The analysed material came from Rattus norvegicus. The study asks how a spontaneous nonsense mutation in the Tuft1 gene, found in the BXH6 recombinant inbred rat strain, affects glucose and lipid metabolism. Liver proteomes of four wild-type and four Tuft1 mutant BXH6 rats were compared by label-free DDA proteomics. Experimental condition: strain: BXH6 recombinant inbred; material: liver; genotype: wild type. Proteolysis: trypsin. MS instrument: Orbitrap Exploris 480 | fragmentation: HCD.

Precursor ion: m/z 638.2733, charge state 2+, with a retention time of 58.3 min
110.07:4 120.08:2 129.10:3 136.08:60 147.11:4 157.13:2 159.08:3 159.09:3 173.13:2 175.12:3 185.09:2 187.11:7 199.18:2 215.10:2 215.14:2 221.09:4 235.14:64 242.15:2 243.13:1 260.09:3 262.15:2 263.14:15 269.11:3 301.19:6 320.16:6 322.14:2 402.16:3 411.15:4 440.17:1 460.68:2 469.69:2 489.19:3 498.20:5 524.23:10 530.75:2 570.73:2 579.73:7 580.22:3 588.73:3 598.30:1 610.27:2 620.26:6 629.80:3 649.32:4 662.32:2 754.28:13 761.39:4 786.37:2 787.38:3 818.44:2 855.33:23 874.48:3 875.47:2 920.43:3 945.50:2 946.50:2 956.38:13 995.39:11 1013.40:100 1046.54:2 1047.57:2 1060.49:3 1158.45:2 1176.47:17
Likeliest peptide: VYGTTDDLC(mmts)SR (confident, 99%)
Modifications: methylthio (MMTS) blocking on C9; Molecular formula: C51H82N14O20S2; Monoisotopic mass: 1274.5271 Da; Cleavages seen: 9 of 10; From protein: Macrophage mannose receptor 1 (Mrc1, D3ZD31); Measured neutral mass: 1274.532 Da; Residues whose order the peaks leave open: none
Peak annotations:
136.08  imm(Y)
159.08  internal-GT
175.12  y1
221.09  internal-YG
235.14  a2
262.15  y2
263.14  b2
320.16  b3
322.14  internal-YGT
411.15  y3
469.69  y8-H2O^2
498.20  y9-H2O^2
524.23  y4
579.73  y10-H2O^2
580.22  y10-NH3^2
588.73  y10^2
754.28  y6
855.33  y7
956.38  y8
995.39  y9-H2O
1013.40  y9
1158.45  y10-H2O
1176.47  y10